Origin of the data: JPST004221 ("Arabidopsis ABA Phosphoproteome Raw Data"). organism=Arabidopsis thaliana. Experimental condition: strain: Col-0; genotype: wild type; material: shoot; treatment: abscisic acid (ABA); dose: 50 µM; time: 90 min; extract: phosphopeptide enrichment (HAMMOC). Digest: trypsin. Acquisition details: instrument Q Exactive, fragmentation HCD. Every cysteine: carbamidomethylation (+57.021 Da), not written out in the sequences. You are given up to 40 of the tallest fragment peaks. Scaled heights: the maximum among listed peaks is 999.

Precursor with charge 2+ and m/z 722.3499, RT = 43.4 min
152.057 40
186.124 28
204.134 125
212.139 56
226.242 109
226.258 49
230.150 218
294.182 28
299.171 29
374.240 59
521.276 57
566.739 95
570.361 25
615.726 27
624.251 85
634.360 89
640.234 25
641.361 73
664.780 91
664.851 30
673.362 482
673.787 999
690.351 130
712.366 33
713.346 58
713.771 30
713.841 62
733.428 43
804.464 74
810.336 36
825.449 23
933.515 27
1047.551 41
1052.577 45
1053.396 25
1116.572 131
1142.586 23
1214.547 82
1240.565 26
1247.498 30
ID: TKS[+79.9663]NEAVLM[+15.9949]GIGK, almost certain
Formula: C57H103N16O23PS
Cleavages seen: 9 of 12
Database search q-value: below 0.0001
Source protein: Eukaryotic translation initiation factor isoform 4E (EIF(ISO)4E, O04663)
Observed mass: 1442.685 Da
Residues whose order the peaks leave open: T1-K2, G10-I11, G12-K13
Ion assignments: 204.134 y2, 374.240 y4, 521.276 y5, 634.360 y6, 733.428 y7, 804.464 y8, 933.515 y9, 1047.551 y10, 1214.547 y11, 230.150 b2, 640.234 b5, 810.336 b7, 1240.565 b11, 186.124 y2-18, 570.361 y6-64, 1116.572 y11-98, 212.139 b2-18, 299.171 b3-98, 712.366 b7-98, 825.449 b8-98, 1142.586 b11-98, 673.362 prec-98^2, 690.351 prec-64^2, 713.346 prec-18^2, 713.841 prec-17^2